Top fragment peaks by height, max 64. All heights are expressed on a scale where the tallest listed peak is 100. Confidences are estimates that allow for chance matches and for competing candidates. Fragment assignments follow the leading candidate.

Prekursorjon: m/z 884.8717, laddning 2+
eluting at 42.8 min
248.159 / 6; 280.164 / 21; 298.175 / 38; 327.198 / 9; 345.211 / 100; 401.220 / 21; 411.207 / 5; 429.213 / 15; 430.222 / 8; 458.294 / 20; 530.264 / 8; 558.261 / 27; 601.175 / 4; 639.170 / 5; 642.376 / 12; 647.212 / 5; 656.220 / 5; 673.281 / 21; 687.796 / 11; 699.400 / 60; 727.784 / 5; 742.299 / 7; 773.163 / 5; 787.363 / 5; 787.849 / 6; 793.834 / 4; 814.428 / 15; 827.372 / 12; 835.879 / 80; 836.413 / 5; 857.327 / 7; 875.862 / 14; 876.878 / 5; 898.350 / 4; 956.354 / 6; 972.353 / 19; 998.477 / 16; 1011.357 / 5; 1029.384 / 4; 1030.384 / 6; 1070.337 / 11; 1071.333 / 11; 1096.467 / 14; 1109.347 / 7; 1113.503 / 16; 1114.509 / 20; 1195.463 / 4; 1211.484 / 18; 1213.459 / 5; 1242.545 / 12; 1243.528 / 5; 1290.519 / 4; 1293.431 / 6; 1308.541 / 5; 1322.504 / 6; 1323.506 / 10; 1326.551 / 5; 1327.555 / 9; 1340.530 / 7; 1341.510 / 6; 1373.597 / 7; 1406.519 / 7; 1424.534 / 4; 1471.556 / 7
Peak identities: y2 +TK 248.159 | y3 +P 345.211 | y4 +L 458.294 | y6 +PS 642.376 | y7 +G 699.400 | y8 +D 814.428 | y10 +S(ph)D 1096.467 | y11 +D 1211.484 | y12 +E 1340.530 | y13 +M 1471.556 | b3 +PSL 298.175 | b4 +M 429.213 | b5 +E 558.261 | b6 +D 673.281 | b9 +S(ph)DD 1070.337 | b13 1424.534 | y3-H2O 327.198 | y10-H3PO4 998.477 | y11-H3PO4 1113.503 | y12-H3PO4 1242.545 | y12-H2O 1322.504 | y12-NH3 1323.506 | y13-H3PO4 1373.597 | y13-NH3++ 727.784 | y15-H3PO4++ 787.363 | b3-H2O 280.164 | b4-H2O 411.207 | b7-H3PO4 742.299 | b8-H3PO4 857.327 | b9-H3PO4 972.353 | b10-H3PO4 1029.384 | b10-H2O 1109.347 | b12-H3PO4 1213.459 | b12-H2O 1293.431 | b13-H3PO4 1326.551 | b13-H2O 1406.519 | a4 401.220 | a5 530.264 | prec-H3PO4++ 835.879 | prec-H2O++ 875.862 | b10-H3PO4 iso1 1030.384 | b9 iso1 1071.333 | y11-H3PO4 iso1 1114.509
Top candidate: PSLMEDS(ph)DDGPSLPTK (confidence 0.99)
Mods: phosphorylation on S7; Elemental formula: C70H114N17O32PS; Theoretical neutral mass: 1767.7274 Da; Precursor error: +0.8 ppm; Cleavages seen: 10 of 15; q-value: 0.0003; Peptide ends: one end was not made by the enzyme

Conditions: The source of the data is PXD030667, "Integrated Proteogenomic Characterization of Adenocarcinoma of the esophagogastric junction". Sampled organism(s): Homo sapiens. Proteolytic enzyme: trypsin. Acquisition instrument: autoflex.